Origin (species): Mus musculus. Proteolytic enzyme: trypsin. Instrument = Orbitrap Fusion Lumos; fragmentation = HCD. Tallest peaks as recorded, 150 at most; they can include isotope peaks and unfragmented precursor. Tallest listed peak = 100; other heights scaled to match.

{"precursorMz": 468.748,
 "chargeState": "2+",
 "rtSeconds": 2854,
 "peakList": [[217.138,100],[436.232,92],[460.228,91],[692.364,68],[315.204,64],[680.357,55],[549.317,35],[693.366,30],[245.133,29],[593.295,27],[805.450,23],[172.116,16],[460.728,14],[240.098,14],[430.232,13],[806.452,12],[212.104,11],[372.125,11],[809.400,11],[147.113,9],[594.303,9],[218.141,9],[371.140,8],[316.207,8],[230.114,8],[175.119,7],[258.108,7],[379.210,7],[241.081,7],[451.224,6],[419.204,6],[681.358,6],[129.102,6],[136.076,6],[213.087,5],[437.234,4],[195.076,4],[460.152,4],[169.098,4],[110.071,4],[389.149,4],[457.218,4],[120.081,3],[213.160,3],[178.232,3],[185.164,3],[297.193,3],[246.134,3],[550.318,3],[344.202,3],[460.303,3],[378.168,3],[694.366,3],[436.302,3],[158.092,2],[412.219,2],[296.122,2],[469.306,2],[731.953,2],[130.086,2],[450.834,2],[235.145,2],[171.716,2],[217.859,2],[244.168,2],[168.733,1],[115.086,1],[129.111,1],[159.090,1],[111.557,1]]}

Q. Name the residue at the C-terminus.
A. Lysine [K].

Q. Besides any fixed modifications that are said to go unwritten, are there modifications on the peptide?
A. No modifications to list.

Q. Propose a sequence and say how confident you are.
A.
1) MLVYDPAK (confident, 99%)

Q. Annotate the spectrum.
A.
  147.113 y1+ +K
  315.204 y3+ +PA
  430.232 y4+ +D
  593.295 y5+ +Y
  692.364 y6+ +V
  805.450 y7+ +L
  245.133 b2+ +ML
  344.202 b3+ +V
  129.102 y1-H2O+
  130.086 y1-NH3+
  297.193 y3-H2O+
  412.219 y4-H2O+
  217.138 a2+
  169.098 internal-PA
  185.164 internal-LV-CO
  213.087 internal-DP
  213.160 internal-LV
  378.168 internal-VYD
  136.076 Y immonium
  218.141 a2+ 13C
  246.134 b2+ 13C
  316.207 y3+ 13C
  594.303 y5+ 13C
  693.366 y6+ 13C
  694.366 y6+ 13C2
  806.452 y7+ 13C